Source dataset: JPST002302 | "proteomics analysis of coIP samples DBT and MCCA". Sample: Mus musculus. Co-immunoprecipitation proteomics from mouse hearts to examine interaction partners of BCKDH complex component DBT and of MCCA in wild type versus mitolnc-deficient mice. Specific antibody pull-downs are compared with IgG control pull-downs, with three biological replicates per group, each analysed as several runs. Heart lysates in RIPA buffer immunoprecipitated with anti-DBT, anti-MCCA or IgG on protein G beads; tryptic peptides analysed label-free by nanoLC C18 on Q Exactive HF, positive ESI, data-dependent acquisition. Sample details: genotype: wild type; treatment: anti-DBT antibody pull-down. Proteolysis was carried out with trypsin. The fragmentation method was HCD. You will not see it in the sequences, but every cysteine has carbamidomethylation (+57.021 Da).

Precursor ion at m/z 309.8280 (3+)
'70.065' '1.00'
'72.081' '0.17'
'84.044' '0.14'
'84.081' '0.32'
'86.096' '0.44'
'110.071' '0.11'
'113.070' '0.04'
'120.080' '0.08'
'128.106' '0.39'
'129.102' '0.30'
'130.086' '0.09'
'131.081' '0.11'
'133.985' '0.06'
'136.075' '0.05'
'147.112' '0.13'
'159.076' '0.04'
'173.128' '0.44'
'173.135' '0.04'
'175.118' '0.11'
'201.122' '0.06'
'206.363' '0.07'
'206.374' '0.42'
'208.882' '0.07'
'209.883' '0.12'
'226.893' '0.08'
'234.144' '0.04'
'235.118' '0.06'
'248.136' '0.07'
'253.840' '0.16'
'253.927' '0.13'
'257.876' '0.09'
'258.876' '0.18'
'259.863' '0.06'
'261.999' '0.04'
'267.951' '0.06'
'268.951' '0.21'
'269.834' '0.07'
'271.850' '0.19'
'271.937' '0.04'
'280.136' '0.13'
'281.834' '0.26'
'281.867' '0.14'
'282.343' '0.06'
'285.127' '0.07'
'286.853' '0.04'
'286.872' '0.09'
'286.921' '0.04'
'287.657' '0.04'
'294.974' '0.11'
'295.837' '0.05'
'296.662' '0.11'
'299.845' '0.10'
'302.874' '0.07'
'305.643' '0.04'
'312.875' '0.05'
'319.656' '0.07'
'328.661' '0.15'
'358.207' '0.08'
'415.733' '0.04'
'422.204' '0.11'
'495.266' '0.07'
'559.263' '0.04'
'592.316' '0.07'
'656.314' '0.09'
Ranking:
  ASLPHGAM[Oxidation]K	99%
Monoisotopic mass: 926.4644 Da
Intensity explained: 41%
Backbone bonds with an ion: 5 of 8
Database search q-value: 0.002
Observed mass: 926.462 Da
Assigned peaks: 70.065: imm(P), 86.096: imm(L/I), 84.081: imm(K-NH3), 129.102: y1-H2O+, 328.661: y6++, 147.112: y1+, 280.136: y5++, 110.071: imm(H), 296.662: y6-CH4SO++, 422.204: y4+, 131.081: a2+, 130.086: y1-NH3+, 656.314: y6+, 358.207: y4-CH4SO+, 248.136: y5-CH4SO++, 592.316: y6-CH4SO+, 495.266: y5-CH4SO+, 559.263: y5+, 159.076: b2+